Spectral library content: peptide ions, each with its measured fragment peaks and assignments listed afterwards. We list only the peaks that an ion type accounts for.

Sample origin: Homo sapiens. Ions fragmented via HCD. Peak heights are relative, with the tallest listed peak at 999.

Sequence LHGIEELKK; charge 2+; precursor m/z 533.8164
110.072 335 immonium H
129.102 550 y1-18
130.087 143 y1-17
147.113 246 y1
171.113 63 int. GI
195.088 34 int. HG
223.155 270 a2
242.186 70 int. LK
251.150 845 b2
259.092 75 int. EE
275.208 165 y2
300.156 34 int. GIE
308.172 145 b3
388.292 139 y3
429.198 186 int. GIEE
468.269 60 y8-18^2
477.275 783 y8^2
550.299 58 b5
646.378 75 y5
679.342 274 b6
759.464 57 y6
792.423 88 b7
816.482 999 y7
Confidence: 99%

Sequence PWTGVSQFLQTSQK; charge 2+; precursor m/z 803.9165
129.103 121 y1-18
159.093 250 immonium W
256.146 795 a2
284.141 999 b2
288.135 81 int. WT
362.205 217 y3
385.189 288 b3
442.210 255 b4
463.253 304 y4
513.286 250 a5
541.278 209 b5
574.287 101 y5-17
591.313 272 y5
704.396 243 y6
794.911 337 precursor-18^2
851.465 257 y7
903.437 83 b8
962.496 86 y8-17
979.524 150 y8
1066.557 872 y9
1165.625 127 y10
1222.651 512 y11
1306.669 92 y12-17
1323.696 917 y12
1509.764 87 y13
Confidence: 99%

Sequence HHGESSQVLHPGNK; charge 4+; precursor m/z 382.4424
101.072 166 immonium Q
102.056 183 immonium E
110.072 999 immonium H
129.103 185 y1-18
130.087 101 y1-17
138.066 163 b2^2
147.113 93 y1
208.119 168 y4^2
216.098 126 int. SQ
231.099 280 b4^2
251.151 88 int. LH
261.156 83 y2
265.609 115 b5-18^2
269.125 105 int. PGN
274.615 145 b5^2
275.126 382 b2
276.649 102 y5^2
309.125 65 b6-18^2
314.137 168 b3-18
318.178 124 y3
332.147 109 b3
350.218 71 int. VLH
373.155 100 b7-18^2
415.231 814 y4
438.242 128 y8-17^2
461.190 164 b4
530.211 87 b5-18
548.221 70 b5
552.291 141 y5
617.245 73 b6-18
665.374 114 y6
763.313 96 b7
764.444 67 y7
Confidence: 99%

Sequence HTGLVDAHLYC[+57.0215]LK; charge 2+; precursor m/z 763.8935
110.072 999 immonium H
129.102 307 y1-18
136.075 66 immonium Y
147.113 92 y1
239.114 500 b2
420.227 177 y3
472.752 62 b9^2
583.288 208 y4
623.310 85 b6
694.351 97 b7
695.364 72 y12^2
754.888 439 precursor-18^2
831.400 63 b8
833.429 80 y6
904.465 99 y7
1019.505 92 y8
1118.555 60 y9
1288.661 311 y11
1389.722 57 y12
Confidence: 99%

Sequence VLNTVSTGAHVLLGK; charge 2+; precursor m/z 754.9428
110.072 294 immonium H
185.165 371 a2
198.088 158 int. NT-18
204.135 241 y2
213.160 285 b2
216.098 139 int. NT
228.134 128 int. LN
315.165 79 int. NTV
317.218 177 y3
327.203 130 b3
410.241 286 b4-18
428.249 127 b4
430.303 207 y4
509.311 69 b5-18
794.494 127 y8
895.539 76 y9
980.525 68 b10
982.567 999 y10
1081.631 248 y11
1182.687 127 y12
1296.743 173 y13
Confidence: 99%